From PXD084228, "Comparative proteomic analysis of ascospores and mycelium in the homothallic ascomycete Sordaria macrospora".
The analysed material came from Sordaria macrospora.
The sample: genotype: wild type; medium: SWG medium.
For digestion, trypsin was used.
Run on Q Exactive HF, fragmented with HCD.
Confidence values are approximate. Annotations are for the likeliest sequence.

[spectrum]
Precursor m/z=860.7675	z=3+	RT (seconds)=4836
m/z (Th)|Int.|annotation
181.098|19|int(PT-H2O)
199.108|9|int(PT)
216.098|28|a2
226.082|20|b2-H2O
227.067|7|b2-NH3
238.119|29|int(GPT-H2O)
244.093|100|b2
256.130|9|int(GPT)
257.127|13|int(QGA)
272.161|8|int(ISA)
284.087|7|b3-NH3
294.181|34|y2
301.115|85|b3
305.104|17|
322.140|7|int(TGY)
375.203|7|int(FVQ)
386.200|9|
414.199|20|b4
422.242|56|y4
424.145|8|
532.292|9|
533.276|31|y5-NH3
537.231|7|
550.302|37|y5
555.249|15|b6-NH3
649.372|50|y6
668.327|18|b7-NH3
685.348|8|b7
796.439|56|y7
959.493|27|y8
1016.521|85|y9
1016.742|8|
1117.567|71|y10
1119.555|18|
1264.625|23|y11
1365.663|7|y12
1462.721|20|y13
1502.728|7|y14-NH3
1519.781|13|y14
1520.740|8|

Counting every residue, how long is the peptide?
The peptide is 25 residues long.

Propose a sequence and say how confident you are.
NEGISALATGFGPTFTGYFVQGAFK - near certain, 99%

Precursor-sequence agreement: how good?
+4.3 ppm, based on a calculated m/z of 860.7638.

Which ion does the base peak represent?
At m/z 244.093 the ion is b2, which denotes the first 2 residues (NE), charge 1+.